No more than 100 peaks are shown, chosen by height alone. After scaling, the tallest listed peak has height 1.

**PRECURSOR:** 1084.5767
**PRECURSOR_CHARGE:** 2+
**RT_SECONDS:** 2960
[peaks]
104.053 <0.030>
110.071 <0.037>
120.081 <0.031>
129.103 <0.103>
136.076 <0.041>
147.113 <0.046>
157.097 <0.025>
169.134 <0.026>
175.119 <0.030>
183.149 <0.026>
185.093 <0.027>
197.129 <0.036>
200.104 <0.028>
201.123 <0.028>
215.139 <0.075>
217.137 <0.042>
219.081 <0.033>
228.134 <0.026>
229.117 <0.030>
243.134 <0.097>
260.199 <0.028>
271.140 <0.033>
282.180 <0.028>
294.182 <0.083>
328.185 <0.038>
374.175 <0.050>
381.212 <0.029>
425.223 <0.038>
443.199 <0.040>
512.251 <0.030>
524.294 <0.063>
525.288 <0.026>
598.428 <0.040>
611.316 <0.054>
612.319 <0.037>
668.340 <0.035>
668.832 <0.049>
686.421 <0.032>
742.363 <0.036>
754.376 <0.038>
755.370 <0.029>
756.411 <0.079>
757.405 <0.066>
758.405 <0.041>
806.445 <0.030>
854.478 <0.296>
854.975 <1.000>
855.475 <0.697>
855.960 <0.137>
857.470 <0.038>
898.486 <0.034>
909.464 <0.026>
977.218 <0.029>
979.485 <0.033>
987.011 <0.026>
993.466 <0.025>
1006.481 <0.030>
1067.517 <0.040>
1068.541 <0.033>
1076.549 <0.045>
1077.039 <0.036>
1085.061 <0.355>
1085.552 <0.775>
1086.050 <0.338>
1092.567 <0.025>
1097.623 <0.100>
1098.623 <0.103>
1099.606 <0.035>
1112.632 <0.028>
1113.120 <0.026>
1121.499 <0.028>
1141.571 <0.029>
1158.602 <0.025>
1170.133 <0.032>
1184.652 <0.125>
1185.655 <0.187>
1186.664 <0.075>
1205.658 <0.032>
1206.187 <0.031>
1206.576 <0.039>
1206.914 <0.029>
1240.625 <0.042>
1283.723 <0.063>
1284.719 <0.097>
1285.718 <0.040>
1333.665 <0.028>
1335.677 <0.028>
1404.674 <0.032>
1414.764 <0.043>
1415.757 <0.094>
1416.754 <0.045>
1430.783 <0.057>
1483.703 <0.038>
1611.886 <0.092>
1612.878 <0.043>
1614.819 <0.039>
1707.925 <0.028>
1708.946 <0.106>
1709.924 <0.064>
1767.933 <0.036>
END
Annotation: 854.478 [y16++], 1184.652 [y11], 1098.623 [y10 isotope], 129.103 [y1-H2O], 1097.623 [y10], 243.134 [b2], 1284.719 [y12 isotope], 294.182 [int PPV], 215.139 [a2], 1283.723 [y12], 524.294 [int PPVMV], 374.175 [b3], 147.113 [y1], 1414.764 [y13], 443.199 [b4-H2O], 1285.718 [y12 2nd isotope], 754.376 [b7], 425.223 [int PPVM], 104.053 [imm M], 381.212 [int SPPV], 260.199 [y2], 1707.925 [y16]
Call: EIMSPPVMVSPEAALNELIK
Chance of being right: 0.99
Molecular formula: C96H162N22O30S2 | Calculated monoisotopic mass: 2167.1269 Da | Mass error: +5.5 ppm | Matched intensity: 21% | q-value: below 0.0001 | Source protein: Zinc metalloprotease (MMP0453, Q6M020) | Protein positions: 271-290 | Organism: Methanococcus maripaludis | Observed mass: 2167.139 Da

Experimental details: Species listed for the study: Nitratidesulfovibrio vulgaris str. Hildenborough and Methanococcus maripaludis S2. Enzyme: trypsin. Mass spectrometer: Orbitrap Exploris 480. Fragmentation method: HCD.